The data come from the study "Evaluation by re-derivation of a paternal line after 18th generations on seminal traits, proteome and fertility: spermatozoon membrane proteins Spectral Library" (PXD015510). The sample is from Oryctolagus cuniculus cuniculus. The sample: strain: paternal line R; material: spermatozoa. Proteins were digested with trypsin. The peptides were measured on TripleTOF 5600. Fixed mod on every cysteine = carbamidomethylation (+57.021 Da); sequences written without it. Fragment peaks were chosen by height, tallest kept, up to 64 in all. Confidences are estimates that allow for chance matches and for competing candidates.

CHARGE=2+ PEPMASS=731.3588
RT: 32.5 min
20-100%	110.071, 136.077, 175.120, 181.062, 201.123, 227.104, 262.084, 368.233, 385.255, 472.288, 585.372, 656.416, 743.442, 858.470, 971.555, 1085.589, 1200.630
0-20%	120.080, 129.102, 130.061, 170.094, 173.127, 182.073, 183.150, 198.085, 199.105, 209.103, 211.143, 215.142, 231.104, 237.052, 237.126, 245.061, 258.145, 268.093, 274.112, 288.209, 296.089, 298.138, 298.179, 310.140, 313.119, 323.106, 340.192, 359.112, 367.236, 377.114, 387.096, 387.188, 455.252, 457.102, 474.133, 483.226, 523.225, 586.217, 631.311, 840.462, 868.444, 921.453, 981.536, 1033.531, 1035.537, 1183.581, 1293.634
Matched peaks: 858.470 (y8), 743.442 (y7), 1200.630 (y11), 472.288 (y4), 385.255 (y3), 971.555 (y9), 368.233 (y3-NH3), 1085.589 (y10), 656.416 (y6), 585.372 (y5), 262.084 (b2), 201.123 (int. LS), 175.120 (y1), 245.061 (b2-NH3), 288.209 (y2), 377.114 (b3), 840.462 (y8-H2O), 298.179 (int. LSP), 474.133 (b4-NH3), 211.143 (int. PL), 387.188 (int. LDSA), 173.127 (int. LS-CO), 183.150 (int. PL-CO), 1183.581 (y11-NH3)
Proposed peptide: NM(+15.99)DNLDSALSPLR - very likely
Modified residues: oxidation on M2
Molecular formula: C59H100N18O23S
Matched intensity: 60%
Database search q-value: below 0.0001
Order not shown by the fragments: N1-M2